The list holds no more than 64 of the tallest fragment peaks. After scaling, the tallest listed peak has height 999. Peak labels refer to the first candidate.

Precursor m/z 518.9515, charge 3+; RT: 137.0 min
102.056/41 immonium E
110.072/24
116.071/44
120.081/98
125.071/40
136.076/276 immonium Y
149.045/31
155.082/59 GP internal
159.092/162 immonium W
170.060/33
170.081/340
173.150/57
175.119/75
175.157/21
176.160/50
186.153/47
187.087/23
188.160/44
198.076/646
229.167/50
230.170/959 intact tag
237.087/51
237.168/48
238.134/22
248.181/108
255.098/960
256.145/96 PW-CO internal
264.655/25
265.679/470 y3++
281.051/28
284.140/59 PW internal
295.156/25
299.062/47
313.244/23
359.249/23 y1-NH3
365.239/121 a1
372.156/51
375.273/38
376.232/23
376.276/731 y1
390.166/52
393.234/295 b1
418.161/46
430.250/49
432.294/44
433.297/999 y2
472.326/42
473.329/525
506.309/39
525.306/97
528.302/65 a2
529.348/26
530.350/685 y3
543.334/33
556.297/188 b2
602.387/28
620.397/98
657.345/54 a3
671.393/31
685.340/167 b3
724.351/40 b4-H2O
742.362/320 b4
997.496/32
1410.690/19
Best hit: [+229.1629]-YYEGPWPGK[+229.1629] (confidence 99%)
Theoretical neutral mass: 1553.8284 Da; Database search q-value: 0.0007; Residues the ladder does not order: P5-W6

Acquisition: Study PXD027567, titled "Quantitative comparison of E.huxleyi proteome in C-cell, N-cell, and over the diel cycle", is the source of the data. organism=Emiliania huxleyi. Digested with trypsin. MS instrument: Q Exactive HF | fragmentation: HCD.